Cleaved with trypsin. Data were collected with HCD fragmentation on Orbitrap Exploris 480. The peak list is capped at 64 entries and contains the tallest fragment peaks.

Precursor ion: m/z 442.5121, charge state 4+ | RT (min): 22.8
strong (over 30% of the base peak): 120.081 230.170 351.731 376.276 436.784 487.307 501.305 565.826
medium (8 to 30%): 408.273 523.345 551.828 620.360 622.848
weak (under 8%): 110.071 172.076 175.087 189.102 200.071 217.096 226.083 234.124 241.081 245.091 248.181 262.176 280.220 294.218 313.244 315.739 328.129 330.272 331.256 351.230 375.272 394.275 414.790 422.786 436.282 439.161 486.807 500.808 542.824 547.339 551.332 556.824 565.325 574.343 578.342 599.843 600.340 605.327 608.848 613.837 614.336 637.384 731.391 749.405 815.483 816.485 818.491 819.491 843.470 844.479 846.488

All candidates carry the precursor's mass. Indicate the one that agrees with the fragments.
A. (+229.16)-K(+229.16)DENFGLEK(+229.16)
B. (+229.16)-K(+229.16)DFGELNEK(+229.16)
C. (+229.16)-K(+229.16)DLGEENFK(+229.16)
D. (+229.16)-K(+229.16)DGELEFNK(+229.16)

C
Matching b and y ions: 3 for A, 3 for B, 11 for C and 6 for D.

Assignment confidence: 0.99
Matched peaks: 120.081: Imm-F, 230.170: tag ion, 262.176: y2 2+, 294.218: b1 2+, 351.731: b2 2+, 376.276: y1, 408.273: b3 2+, 436.784: b4 2+, 501.305: b5 2+, 523.345: y2, 556.824: b6-H2O 2+, 565.826: b6 2+, 613.837: b7-H2O 2+, 614.336: b7-NH3 2+, 620.360: y3-NH3, 622.848: b7 2+, 637.384: y3, 749.405: y4-NH3